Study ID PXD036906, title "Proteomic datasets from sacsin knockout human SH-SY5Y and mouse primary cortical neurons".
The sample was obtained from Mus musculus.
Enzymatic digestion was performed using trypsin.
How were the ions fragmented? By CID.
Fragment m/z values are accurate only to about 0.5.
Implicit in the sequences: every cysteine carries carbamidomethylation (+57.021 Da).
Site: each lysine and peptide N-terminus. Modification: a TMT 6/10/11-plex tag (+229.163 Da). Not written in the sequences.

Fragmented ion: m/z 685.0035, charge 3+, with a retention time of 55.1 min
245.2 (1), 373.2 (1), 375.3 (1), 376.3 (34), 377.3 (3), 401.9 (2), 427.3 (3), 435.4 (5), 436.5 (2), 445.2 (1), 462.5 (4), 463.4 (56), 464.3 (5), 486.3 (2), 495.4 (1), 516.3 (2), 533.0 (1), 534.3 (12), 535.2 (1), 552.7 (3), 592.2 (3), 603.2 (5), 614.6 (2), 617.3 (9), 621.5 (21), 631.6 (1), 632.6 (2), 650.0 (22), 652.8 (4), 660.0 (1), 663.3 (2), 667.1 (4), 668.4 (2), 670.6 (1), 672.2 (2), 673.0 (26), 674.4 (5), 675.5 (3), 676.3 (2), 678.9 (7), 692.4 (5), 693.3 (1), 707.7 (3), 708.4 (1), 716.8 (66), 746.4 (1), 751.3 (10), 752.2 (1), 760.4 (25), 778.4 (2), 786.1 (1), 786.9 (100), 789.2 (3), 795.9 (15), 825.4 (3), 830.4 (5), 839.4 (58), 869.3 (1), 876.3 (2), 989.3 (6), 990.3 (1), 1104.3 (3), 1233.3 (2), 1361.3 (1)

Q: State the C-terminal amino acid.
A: Lysine, symbol K.

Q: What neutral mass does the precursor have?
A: That works out to 2051.989 Da: (m/z − 1.00728) × 3.

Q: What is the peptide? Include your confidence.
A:
1. EADDESLDEQASASK 99%

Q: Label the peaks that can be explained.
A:
786.9  b13-H2O^2
716.8  b11^2
839.4  b14^2
463.4  y2
376.3  y1
760.4  b12^2
621.5  y4
795.9  b13^2
534.3  y3
751.3  b12-H2O^2
617.3  b9^2
989.3  b7
464.3  y2 M+1
692.4  y5
830.4  b14-H2O^2
603.2  y4-H2O
674.4  y5-H2O
789.2  b5
552.7  b8^2
1104.3  b8
377.3  y1 M+1
516.3  y3-H2O
486.3  b7-H2O^2
990.3  b7 M+1
535.2  y3 M+1
693.3  y5 M+1

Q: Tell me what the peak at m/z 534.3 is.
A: For m/z 534.3, the assignment is y3: the last 3 residues (ASK), charge 1+.

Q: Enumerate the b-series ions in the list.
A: b5, b7, b8, b9, b11, b12, b13 and b14.